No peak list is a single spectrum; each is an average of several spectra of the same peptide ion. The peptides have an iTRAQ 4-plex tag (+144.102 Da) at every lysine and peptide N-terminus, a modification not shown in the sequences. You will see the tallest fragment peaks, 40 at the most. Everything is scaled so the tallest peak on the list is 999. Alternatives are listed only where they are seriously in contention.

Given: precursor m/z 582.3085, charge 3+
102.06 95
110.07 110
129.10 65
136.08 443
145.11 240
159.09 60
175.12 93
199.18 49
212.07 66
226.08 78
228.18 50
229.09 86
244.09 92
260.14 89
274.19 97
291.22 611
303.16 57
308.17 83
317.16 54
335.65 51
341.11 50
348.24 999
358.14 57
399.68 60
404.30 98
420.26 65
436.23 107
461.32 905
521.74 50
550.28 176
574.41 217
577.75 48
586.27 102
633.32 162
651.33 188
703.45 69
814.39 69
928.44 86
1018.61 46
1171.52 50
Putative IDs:
1) YQNTYNNEILGK 0.99
Modified residues: only the fixed ones | Formula: C72[13C]6H121N19[15N]2O24 | Residues the ladder does not order: none
Matched peaks:
102.06  imm(E)
136.08  imm(Y)
145.11  intact tag
226.08  int. NE-H2O
229.09  int. NN
244.09  int. NE
274.19  y1-NH3
291.22  y1
308.17  b1
348.24  y2
358.14  int. NNE
436.23  b2
461.32  y3
550.28  b3
574.41  y4
633.32  b4-H2O
651.33  b4
703.45  y5
814.39  b5
928.44  b6
1171.52  b8

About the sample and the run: Derived from Plasmodium falciparum. Fragmentation type: HCD.